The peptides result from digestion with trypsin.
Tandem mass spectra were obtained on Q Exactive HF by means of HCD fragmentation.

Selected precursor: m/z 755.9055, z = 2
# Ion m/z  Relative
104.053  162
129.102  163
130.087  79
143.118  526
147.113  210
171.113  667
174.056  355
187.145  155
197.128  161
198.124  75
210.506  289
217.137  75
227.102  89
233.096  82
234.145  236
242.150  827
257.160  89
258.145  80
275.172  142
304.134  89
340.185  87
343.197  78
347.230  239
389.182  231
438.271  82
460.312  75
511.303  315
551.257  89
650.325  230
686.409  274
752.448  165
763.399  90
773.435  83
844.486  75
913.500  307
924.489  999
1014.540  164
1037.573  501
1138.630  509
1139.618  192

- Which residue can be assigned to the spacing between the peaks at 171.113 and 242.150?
  The residue mass of alanine (A) is 71.037, which matches the gap of 71.037.

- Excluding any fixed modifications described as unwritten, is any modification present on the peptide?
  Negative.

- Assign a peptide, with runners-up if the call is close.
  GLAMTLGDLQHVQK
Confidence: secure

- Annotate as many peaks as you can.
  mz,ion
104.053,imm M
129.102,y1-H2O
130.087,y1-NH3
143.118,a2
147.113,y1
171.113,b2
233.096,internal MT
242.150,b3
257.160,y2-H2O
258.145,y2-NH3
275.172,y2
304.134,internal AMT
511.303,y4
752.448,y6
924.489,y8
1037.573,y9
1138.630,y10

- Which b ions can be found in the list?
  b2 and b3.